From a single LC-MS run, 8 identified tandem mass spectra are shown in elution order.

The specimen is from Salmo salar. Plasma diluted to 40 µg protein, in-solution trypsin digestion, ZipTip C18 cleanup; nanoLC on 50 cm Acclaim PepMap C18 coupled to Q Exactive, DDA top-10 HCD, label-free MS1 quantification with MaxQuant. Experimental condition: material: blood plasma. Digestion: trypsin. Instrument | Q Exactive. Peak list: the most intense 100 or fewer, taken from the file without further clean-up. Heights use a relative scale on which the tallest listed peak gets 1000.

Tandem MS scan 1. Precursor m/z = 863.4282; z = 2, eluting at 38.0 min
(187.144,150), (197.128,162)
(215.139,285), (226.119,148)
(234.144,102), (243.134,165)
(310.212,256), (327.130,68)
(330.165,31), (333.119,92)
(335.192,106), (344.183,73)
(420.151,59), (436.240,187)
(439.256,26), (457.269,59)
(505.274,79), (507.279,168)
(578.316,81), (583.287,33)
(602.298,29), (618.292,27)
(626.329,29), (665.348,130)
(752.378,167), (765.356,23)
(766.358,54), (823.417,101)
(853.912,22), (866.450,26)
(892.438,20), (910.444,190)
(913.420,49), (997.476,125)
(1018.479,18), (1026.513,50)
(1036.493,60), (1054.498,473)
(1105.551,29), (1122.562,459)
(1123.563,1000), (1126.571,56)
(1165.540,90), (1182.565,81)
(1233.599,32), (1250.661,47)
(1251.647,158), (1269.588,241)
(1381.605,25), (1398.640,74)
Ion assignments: y2 (234.144); y3 (335.192); y4 (436.240); y5 (507.279); y6 (578.316); y7 (665.348); y8 (752.378); y9 (823.417); y10 (910.444); y11 (997.476); y12 (1054.498); y13 (1182.565); y14 (1269.588); y15 (1398.640); b2 (215.139); b4 (457.269); y10-H2O (892.438); y12-H2O (1036.493); y13-NH3 (1165.540); y15-NH3 (1381.605); b2-H2O (197.128); b3-H2O (310.212); b4-H2O (439.256); a2 (187.144); LE internal (243.134); LES internal (330.165); TLE internal (344.183)
Peptide call: LTLESQGSSASSAATTSK - 0.99
Error: -0.6 ppm
Source protein: Fibrinogen alpha chain isoform X1 (fga, A0A1S3SBW9)
Order not shown by the fragments: L1-T2, S17-K18

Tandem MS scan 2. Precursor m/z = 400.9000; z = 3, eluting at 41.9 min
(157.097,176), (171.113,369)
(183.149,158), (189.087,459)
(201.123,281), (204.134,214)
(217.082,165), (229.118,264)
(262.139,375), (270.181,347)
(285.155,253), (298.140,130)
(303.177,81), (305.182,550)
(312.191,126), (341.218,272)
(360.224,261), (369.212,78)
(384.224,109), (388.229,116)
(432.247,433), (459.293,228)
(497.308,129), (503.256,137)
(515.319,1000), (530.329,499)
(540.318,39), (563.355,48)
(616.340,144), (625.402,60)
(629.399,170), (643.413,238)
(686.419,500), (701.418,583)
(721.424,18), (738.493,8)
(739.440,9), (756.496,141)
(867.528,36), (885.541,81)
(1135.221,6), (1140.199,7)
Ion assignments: y2 (204.134); y3 (305.182); y5 (515.319); y6 (643.413); y7 (756.496); y8 (885.541); b2 (217.082); y4-NH3²⁺ (201.123); y5-H2O (497.308); y6-H2O (625.402); y7-H2O (738.493); y8-H2O (867.528); b3-H2O (298.140); a2 (189.087); PIT internal (312.191); PITG internal (369.212)
Peptide call: DTVEIKPITGK - 0.99
Error: +1.7 ppm
Source protein: Fibrinogen gamma chain (fgg, A0A1S3RF10)
Order not shown by the fragments: D1-T2, P7-I8, G10-K11

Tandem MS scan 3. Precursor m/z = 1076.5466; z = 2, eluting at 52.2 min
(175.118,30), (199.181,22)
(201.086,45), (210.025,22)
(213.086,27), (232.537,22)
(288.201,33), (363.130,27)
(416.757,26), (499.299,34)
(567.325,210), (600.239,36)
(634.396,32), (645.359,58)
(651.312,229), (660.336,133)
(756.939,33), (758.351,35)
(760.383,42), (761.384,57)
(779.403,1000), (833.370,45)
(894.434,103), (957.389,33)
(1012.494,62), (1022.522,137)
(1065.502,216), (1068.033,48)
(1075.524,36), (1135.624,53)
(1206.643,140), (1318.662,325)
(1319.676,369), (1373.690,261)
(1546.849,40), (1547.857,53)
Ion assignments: y4 (567.325); y6 (779.403); y7 (894.434); y8 (1022.522); y9 (1135.624); y10 (1206.643); y14 (1546.849); b10 (833.370); b15 (1373.690); y6-H2O (761.384); parent-NH3²⁺ (1068.033); DP internal (213.086); y14 13C (1547.857)
Peptide call: GGSTESSGGLLAIKDPDTYRK - 0.90
Error: -1.0 ppm
Source protein: Complement component C8 alpha chain (c8a, A0A1S3LZ65)
Order not shown by the fragments: G1-S7, G8-L10, P16-D17, T18-K21

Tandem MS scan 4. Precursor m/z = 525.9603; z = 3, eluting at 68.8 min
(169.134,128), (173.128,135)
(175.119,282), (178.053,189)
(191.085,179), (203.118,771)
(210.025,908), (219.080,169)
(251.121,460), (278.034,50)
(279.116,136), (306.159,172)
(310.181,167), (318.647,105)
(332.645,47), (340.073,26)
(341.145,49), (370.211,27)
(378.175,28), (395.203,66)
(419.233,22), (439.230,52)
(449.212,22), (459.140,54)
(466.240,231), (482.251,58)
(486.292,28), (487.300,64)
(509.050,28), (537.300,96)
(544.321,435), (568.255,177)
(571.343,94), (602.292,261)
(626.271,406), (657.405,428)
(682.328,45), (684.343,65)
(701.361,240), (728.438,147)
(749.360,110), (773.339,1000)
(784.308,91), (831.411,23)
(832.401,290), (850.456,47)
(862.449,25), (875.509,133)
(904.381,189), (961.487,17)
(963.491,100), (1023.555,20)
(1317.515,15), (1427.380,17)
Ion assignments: y1 (175.119); y4 (487.300); y5 (544.321); y6 (657.405); y7 (728.438); y8 (875.509); b6 (701.361); b5-NH3 (537.300); b6-NH3 (684.343); b7-NH3 (831.411); GNVV internal (370.211)
Peptide call: QSKPIM(ox)FALGNVVR - 0.90
Error: -0.8 ppm
Source protein: Apolipoprotein B-100 (LOC106571178, A0A1S3M854)
Order not shown by the fragments: Q1-M6, N11-V13

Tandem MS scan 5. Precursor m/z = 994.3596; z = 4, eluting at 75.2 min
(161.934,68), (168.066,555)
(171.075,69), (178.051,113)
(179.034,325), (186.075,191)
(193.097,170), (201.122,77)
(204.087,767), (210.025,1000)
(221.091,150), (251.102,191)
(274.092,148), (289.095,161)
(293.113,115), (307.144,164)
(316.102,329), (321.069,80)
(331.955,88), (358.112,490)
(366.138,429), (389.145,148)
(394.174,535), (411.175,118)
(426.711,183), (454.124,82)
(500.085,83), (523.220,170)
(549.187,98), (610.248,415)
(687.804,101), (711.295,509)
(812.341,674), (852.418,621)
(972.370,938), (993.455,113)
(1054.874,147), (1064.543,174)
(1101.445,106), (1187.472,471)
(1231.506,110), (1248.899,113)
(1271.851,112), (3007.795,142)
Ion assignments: y2 (307.144); y3 (394.174); y4 (523.220); y5 (610.248); y6 (711.295); y7 (812.341); y8 (972.370); y10 (1187.472); b2 (221.091); a2 (193.097); DC(cam)L internal (389.145)
Peptide call: GYMC(cam)QC(cam)DYDC(cam)LTHNEC(cam)C(cam)IDYESQC(cam)TTSESC(cam)K - 0.90
Error: +0.6 ppm
Source protein: Proteoglycan 4 isoform X1 (LOC106584136, A0A1S3PA95)
Order not shown by the fragments: G1-Y2, M3-E21, S22-Q23, C30-K31

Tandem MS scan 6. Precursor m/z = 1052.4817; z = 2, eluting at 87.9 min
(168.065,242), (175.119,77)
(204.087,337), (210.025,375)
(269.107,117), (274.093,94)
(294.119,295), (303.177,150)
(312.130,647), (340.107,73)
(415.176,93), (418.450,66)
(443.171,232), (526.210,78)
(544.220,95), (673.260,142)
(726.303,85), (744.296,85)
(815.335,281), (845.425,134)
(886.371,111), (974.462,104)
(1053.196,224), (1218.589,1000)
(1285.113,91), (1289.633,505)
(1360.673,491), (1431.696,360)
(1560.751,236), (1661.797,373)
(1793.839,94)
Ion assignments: y1 (175.119); y2 (303.177); y6 (845.425); y7 (974.462); y9 (1218.589); y10 (1289.633); y11 (1360.673); y12 (1431.696); y13 (1560.751); y14 (1661.797); b3 (312.130); b4 (443.171); b5 (544.220); b6 (673.260); b7 (744.296); b8 (815.335); b9 (886.371); b3-H2O (294.119); b5-H2O (526.210); a4 (415.176); HM internal (269.107)
Peptide call: SSHMTEAAAPFEWLNEQR - 0.99
Error: +0.4 ppm
Source protein: Venom factor isoform X1 (LOC106592053, A0ABM3DZ83)
Order not shown by the fragments: S1-H3, P10-F11, W13-E16

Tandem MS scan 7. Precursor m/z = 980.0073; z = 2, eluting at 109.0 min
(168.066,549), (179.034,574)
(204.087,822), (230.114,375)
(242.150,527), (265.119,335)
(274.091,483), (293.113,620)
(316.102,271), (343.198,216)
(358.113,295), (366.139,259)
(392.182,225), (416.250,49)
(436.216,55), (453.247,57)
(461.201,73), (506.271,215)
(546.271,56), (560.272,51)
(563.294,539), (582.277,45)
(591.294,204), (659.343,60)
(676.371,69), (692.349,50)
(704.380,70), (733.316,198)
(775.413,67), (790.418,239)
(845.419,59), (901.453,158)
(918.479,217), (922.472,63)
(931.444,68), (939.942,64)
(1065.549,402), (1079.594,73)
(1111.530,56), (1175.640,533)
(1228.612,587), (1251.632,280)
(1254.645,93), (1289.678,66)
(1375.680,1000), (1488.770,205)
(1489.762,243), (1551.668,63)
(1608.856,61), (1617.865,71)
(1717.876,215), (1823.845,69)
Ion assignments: y4 (506.271); y5 (563.294); y6 (676.371); y7 (790.418); y8 (918.479); y9 (1065.549); y10 (1228.612); y11 (1375.680); y12 (1488.770); y14 (1717.876); b2 (242.150); b3 (343.198); y5-NH3 (546.271); y8-NH3 (901.453); b4-H2O (453.247); y12 13C (1489.762)
Peptide call: IQTQIFYFQNIGPYAR - 0.99
Error: -2.5 ppm
Source protein: Uncharacterized protein (LOC106570873, A0ABM3CXL7)
Order not shown by the fragments: I1-Q2, P13-R16

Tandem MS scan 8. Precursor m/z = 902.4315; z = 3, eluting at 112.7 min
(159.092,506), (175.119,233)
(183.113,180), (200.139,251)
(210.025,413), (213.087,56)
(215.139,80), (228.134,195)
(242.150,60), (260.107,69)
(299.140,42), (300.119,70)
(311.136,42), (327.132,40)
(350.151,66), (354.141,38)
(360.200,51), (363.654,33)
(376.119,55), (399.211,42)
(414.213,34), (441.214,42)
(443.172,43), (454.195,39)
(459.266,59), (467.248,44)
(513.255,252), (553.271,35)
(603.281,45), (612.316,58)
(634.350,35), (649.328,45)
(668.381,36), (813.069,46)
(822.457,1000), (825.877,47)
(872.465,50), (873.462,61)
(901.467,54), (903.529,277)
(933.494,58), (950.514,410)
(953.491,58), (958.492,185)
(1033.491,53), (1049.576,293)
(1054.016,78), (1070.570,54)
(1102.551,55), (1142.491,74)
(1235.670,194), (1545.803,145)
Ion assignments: y1 (175.119); y3 (399.211); y4 (513.255); y5 (612.316); y7 (822.457); y8 (950.514); y9 (1049.576); y10 (1235.670); y12 (1545.803); b2 (228.134); y8-NH3 (933.494); y8-NH3²⁺ (467.248); b11-H2O (1142.491); a2 (200.139); FY internal (311.136); YW internal (350.151); MED internal (376.119); WVQ internal (414.213); immonium W (159.092)
Peptide call: QVMEDQEGSGVFYWVQPLVNSHR - 0.90
Error: +0.8 ppm
Source protein: Olfactomedin-4 (si:ch211-194m7.8, A0A1S3KM81)
Order not shown by the fragments: Q1-V2, M3-V11, F12-Y13, P17-L18, S21-H22